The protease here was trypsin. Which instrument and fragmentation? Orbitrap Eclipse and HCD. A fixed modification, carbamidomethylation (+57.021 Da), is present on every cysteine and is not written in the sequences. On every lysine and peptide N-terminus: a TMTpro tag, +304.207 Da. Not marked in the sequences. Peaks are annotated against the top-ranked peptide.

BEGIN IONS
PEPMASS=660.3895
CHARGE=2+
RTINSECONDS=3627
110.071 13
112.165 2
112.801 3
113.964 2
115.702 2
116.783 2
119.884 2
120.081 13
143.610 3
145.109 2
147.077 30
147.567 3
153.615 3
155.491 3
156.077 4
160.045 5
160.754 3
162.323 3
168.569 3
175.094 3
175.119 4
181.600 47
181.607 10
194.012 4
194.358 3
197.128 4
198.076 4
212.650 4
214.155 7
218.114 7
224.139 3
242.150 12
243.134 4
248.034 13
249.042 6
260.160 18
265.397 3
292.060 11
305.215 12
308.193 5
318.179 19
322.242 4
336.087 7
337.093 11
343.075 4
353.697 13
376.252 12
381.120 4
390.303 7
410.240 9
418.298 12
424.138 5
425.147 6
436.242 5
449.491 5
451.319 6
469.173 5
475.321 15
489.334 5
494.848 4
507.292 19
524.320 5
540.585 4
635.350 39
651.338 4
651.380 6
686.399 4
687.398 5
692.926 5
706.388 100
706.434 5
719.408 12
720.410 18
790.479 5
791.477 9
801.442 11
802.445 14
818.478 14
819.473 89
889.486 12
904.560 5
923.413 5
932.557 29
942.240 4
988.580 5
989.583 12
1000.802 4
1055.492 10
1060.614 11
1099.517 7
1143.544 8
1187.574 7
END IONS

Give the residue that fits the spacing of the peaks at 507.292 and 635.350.
gap=128.058; residue=glutamine (Q); residue mass=128.059

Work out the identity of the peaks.
y1 (147.077), y2-H2O (242.150), y2-NH3 (243.134), y2 (260.160), whole tag (305.215), b1 (376.252), b2 (507.292), b3 (635.350), precursor-H2O²⁺ (651.380), b4 (706.388), a5 (791.477), b5-NH3 (802.445), b5 (819.473), a6 (904.560), b6 (932.557), b7 (1060.614)

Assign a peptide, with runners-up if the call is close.
AMQALLQIQ, 99%